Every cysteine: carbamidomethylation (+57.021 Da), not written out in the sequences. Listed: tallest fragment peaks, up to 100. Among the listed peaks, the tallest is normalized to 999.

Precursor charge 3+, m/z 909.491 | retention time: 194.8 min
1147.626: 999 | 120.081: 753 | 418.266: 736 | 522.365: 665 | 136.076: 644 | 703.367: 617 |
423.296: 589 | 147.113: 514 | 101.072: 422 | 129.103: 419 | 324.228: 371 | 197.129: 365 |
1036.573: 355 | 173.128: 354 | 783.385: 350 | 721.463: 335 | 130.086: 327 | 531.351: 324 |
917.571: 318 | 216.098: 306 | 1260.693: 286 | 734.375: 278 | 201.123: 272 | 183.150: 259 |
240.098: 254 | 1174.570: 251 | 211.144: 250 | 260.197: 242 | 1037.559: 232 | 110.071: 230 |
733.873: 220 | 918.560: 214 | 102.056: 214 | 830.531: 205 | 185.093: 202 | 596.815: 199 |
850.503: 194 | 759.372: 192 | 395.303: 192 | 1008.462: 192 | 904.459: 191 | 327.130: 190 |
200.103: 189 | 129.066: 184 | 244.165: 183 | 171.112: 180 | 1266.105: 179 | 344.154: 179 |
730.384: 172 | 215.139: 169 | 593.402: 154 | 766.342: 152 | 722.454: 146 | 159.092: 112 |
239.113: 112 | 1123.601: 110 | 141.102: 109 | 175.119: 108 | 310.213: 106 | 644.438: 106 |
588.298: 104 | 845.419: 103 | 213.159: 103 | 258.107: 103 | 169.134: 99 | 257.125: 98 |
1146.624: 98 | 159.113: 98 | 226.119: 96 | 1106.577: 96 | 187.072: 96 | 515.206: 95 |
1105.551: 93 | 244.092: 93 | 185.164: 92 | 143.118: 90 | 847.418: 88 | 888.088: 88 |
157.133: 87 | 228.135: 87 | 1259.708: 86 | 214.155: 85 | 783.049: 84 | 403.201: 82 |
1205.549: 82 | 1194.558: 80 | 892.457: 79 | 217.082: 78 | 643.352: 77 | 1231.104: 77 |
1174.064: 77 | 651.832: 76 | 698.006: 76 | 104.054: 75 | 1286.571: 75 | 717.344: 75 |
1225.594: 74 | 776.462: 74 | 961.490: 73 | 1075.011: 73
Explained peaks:
mz,ion
147.11,y1
260.20,y2
418.27,y4
531.35,y5
644.44,y6
830.53,y8
917.57,y9
1147.63,y11
197.13,b2
310.21,b3
423.30,b4
522.37,b5
593.40,b6
721.46,b7
850.50,b8
1036.57,b10
1123.60,b11
129.10,y1-H2O
130.09,y1-NH3
201.12,y4-NH3++
1106.58,b11-NH3
169.13,a2
395.30,a4
324.23,int. PIL
344.15,int. SQQ
101.07,Imm-Q
102.06,Imm-E
Match: VPILVAQEGESSQQLN(+0.98)DSSVIISALK, fairly high
Share of listed intensity explained: 43%
From protein: Prostaglandin E synthase 2 (PTGES2, Q9H7Z7)
Species: Homo sapiens
Measured neutral mass: 2725.451 Da

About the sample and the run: Sample species: Homo sapiens. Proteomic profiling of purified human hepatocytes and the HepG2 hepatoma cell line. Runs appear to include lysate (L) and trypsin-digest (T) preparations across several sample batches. Experimental condition: method: Q Exactive, LC-MS/MS. Protein digestion was performed with trypsin. Peptides were fragmented with HCD.